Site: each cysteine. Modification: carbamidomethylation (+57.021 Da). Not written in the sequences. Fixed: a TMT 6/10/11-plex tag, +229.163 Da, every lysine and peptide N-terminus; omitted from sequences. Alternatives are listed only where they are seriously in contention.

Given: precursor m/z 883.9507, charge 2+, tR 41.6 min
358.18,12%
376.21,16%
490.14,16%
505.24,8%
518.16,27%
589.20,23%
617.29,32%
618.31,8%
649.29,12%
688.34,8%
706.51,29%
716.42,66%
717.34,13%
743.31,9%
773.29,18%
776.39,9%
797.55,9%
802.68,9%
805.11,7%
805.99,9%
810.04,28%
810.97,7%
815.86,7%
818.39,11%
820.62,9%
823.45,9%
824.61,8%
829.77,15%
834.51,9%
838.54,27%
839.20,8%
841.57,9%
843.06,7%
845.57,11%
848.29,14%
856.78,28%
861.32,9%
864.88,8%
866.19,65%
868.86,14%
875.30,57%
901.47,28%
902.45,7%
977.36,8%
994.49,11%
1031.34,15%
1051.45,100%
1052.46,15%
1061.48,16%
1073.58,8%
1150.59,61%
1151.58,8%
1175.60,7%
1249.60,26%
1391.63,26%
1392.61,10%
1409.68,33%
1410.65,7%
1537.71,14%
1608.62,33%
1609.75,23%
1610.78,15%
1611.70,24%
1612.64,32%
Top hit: QCVVGQCGGSEK
Estimated confidence: 0.99
Alternative assignments: none in contention
PTMs: only the fixed ones
Theoretical neutral mass: 1765.8857 Da
Share of listed intensity explained: 57%
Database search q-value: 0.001
Source protein: Conserved oligomeric Golgi complex subunit 1 (Cog1, Q9Z160)
Location: 628-639
Ions assigned: 1051.45 [y8] | 716.42 [b4] | 1150.59 [y9] | 875.30 [prec-H2O++] | 1409.68 [y11] | 617.29 [b3] | 706.51 [y5] | 901.47 [b6] | 518.16 [b2] | 1391.63 [b11] | 1249.60 [y10] | 589.20 [a3] | 773.29 [b5] | 1061.48 [b7] | 376.21 [y1] | 490.14 [a2] | 1052.46 [y8 isotope] | 717.34 [b4 isotope] | 649.29 [y4] | 358.18 [b1] | 994.49 [y7] | 688.34 [a4 or y5-H2O] | 505.24 [y2] | 618.31 [b3 isotope] | 977.36 [y7-NH3] | 1151.58 [y9 isotope] | 1175.60 [b9] | 902.45 [b6 isotope] | 1410.65 [y11 isotope]

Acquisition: In terms of species, the sample is from Mus musculus. The protease used was trypsin. Instrument: Orbitrap Fusion Lumos, CID. Fragment m/z values are accurate only to about 0.5.